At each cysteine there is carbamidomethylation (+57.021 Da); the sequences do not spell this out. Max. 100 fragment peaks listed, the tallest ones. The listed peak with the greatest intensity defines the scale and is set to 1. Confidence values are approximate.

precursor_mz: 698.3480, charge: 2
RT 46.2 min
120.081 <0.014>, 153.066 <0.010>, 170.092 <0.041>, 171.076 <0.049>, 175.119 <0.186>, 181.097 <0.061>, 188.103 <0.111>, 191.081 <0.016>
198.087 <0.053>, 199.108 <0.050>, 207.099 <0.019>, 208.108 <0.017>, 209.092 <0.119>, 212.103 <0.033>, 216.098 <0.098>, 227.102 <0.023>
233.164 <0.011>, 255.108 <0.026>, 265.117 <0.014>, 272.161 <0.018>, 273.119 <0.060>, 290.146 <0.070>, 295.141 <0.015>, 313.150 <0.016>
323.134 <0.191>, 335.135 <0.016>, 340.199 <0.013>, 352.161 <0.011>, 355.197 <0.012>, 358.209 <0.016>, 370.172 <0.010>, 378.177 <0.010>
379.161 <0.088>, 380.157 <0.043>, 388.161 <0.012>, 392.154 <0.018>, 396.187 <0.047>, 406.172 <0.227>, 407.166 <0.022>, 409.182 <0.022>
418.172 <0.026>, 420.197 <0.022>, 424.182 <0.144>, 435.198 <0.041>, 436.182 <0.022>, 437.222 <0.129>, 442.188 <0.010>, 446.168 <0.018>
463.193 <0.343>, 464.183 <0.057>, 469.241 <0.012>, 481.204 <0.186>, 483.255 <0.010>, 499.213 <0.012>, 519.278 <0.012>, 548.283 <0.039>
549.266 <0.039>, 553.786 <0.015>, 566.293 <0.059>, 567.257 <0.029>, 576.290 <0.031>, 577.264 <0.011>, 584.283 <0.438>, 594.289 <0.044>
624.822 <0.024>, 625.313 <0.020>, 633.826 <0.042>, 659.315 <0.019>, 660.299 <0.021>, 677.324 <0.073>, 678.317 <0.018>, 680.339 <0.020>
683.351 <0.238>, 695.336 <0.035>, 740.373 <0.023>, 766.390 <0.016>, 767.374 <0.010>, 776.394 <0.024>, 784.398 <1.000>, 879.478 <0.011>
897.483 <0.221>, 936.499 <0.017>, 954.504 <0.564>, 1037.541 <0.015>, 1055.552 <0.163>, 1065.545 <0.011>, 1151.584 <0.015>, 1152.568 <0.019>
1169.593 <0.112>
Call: EPNTGITVFFDR (near certain)
Calculated monoisotopic mass: 1394.6830 Da
Precursor mass error: -1.1 ppm
Explained intensity: 71%
Bonds covered: 10 of 11
Marked peaks:
784.398: y6
954.504: y8
584.283: y4
683.351: y5
897.483: y7
323.134: b3-H2O
175.119: y1
481.204: b5-H2O
1055.552: y9
424.182: b4-H2O
209.092: b2-H2O
1169.593: y10
188.103: internal-NT-CO
216.098: internal-NT
290.146: y2
273.119: y2-NH3
198.087: internal-NT-H2O
199.108: a2
594.289: b6-H2O
633.826: y11(2+)
695.336: b7-H2O
212.103: internal-PN
576.290: y10-H2O(2+)
567.257: y4-NH3
624.822: y11-H2O(2+)
227.102: b2
625.313: y11-NH3(2+)
1152.568: y10-NH3
272.161: internal-TGI
936.499: y8-H2O
313.150: a3
766.390: y6-H2O
1151.584: y10-H2O
295.141: internal-FF
1037.541: y9-H2O
120.081: imm F
519.278: y9-H2O(2+)
469.241: y8-NH3(2+)
499.213: b5
879.478: y7-H2O
442.188: b4
767.374: y6-NH3
370.172: internal-PNTG
483.255: internal-PNTGI

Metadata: Conditions of this sample: run type: standard. Method used for fragmentation: HCD. Sample: chemically synthesised peptides.